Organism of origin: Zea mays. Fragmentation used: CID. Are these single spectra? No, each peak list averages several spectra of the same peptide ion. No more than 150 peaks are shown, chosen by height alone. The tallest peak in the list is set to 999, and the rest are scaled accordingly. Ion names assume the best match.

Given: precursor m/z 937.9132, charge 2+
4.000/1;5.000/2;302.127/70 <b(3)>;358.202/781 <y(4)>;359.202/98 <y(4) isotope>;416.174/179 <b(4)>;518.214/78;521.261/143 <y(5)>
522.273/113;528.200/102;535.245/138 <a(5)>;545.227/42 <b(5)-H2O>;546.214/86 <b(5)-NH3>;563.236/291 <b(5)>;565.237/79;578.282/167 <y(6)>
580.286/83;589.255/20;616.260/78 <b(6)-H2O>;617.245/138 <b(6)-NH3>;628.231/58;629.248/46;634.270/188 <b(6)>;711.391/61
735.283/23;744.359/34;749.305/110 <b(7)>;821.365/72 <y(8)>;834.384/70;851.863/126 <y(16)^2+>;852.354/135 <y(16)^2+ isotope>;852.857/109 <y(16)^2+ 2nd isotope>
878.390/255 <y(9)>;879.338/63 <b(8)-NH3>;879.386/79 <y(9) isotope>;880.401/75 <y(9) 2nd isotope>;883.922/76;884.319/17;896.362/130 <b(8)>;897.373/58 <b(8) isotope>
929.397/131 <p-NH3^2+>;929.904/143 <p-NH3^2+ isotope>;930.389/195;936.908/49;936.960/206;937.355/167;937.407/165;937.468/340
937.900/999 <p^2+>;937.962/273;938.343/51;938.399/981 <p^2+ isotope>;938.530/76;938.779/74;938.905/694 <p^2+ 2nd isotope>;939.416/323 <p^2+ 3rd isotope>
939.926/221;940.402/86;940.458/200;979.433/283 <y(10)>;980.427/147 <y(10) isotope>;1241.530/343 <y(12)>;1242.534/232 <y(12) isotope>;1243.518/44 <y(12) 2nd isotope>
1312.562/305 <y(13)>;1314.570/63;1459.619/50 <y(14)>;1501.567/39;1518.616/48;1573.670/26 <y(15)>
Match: TAENFAN(+0.98)FTGDQGYPGGK
Reliability: 0.99
Modifications: deamidation on N7; Elemental formula: C82H115N21O30; Share of listed intensity explained: 73%; Backbone bonds with an ion: 12 of 17; Residues the ladder does not order: T1-A2, D11-Q12, P15-K18